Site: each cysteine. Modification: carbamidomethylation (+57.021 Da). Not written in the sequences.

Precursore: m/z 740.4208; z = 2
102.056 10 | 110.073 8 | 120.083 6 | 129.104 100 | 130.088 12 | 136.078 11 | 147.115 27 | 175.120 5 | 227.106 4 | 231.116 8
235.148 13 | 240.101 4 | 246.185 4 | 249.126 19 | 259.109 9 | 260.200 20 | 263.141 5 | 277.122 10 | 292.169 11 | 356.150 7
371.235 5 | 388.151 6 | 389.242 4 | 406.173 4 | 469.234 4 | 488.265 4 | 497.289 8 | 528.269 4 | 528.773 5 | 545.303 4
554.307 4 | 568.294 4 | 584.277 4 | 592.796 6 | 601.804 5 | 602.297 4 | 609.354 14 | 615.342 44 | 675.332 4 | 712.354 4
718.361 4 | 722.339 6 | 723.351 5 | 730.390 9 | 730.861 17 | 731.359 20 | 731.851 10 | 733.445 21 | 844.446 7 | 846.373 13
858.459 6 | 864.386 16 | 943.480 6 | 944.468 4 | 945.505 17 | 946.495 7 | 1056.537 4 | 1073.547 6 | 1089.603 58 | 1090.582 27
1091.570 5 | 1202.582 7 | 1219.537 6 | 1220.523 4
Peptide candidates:
#1 VYKPMQPGPHVVK, high, 99%
PTMs: none
Calculated mass: 1478.8068 Da
Mass error: +13.7 ppm
Intensity explained: 41%
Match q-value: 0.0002
Protein match: Filamin-B (FLNB, O75369)
Position in protein: 417-429
Termini: one end was not made by the enzyme
Ions assigned: 129.104: y1-H2O | 1089.603: y10 | 147.115: y1 | 733.445: y7 | 609.354: y11++ | 235.148: a2 | 130.088: y1-NH3 | 136.078: immonium Y | 110.073: immonium H | 844.446: b7 | 263.141: b2 | 545.303: y10++ | 568.294: b10++ | 246.185: y2 | 488.265: y9-NH3++

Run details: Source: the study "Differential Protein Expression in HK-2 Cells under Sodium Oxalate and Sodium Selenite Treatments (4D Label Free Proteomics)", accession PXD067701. Source species: Homo sapiens. Digestion: trypsin. Run on Q Exactive, fragmented with HCD.